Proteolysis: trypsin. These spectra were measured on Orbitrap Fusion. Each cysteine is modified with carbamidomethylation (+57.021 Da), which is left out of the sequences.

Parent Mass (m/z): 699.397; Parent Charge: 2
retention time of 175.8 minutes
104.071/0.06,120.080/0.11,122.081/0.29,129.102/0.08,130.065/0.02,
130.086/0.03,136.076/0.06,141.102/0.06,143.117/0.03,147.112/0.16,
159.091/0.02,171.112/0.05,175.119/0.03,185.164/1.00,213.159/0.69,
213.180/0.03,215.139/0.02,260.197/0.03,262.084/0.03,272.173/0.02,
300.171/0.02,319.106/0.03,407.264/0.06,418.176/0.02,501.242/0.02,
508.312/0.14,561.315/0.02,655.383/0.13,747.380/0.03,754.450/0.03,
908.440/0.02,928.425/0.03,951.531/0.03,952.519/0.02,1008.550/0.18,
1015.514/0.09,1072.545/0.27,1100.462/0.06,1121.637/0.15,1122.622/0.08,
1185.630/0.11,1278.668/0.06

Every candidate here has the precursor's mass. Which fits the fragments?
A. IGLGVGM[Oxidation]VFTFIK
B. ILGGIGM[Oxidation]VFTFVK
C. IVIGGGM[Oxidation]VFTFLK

C, sequence IVIGGGM[Oxidation]VFTFLK. Count of matched b and y ions: 7 for A, 1 for B and 9 for C.

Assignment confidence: 95%
Ions assigned: 185.164 a2 | 213.159 b2 | 1072.545 y10 | 1008.550 y10-CH4SO | 147.112 y1 | 1121.637 y11-CH4SO | 508.312 y4 | 655.383 y5 | 120.080 F immonium | 1185.630 y11 | 129.102 y1-H2O | 407.264 y3 | 171.112 internal-IG | 951.531 y9-CH4SO | 130.086 y1-NH3 | 260.197 y2 | 143.117 internal-IG-CO | 319.106 internal-GGGM[Oxidation] | 262.084 internal-GGM[Oxidation] | 754.450 y6